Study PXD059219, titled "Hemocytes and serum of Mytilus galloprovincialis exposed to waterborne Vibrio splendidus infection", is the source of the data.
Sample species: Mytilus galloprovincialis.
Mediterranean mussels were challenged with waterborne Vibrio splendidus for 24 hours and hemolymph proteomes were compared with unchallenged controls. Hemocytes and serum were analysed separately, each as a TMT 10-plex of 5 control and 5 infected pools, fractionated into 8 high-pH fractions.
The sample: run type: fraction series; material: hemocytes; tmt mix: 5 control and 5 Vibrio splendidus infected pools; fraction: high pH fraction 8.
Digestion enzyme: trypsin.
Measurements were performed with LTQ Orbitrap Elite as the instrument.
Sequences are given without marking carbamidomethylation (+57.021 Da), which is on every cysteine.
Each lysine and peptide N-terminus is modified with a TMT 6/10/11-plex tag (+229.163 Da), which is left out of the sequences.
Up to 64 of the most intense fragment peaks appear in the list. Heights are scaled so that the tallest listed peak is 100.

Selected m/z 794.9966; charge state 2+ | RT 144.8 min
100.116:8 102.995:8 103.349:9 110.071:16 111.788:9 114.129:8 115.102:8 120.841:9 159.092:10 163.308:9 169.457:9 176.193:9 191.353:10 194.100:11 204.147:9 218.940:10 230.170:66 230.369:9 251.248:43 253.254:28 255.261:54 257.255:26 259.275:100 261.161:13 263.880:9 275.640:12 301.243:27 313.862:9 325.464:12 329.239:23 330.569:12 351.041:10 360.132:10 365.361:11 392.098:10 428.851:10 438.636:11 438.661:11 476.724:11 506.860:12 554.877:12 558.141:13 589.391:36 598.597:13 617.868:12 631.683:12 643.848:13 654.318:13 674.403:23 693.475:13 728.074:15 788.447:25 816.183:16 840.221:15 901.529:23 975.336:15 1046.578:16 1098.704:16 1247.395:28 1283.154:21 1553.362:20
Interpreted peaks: 230.17 is cleaved tag, 589.39 is b3, 301.24 is a1, 788.45 is y7, 329.24 is b1, 674.40 is y5, 901.53 is y8
Best candidate: VLFVIGGPGSGK (prob. 0.90)
Formula: C69[13C]8H127N15[15N]2O18
Calculated monoisotopic mass: 1587.9754 Da
Error: +2.0 ppm
Intensity explained: 21%
Bond coverage: 5 of 11
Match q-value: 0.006
Protein: adenylate kinase (MGAL_10B065799, A0A8B6BEU5)
Protein positions: 896-907
Protein's organism: Mytilus galloprovincialis
Measured neutral mass: 1587.979 Da
Order not shown by the fragments: L2-F3, P8-K12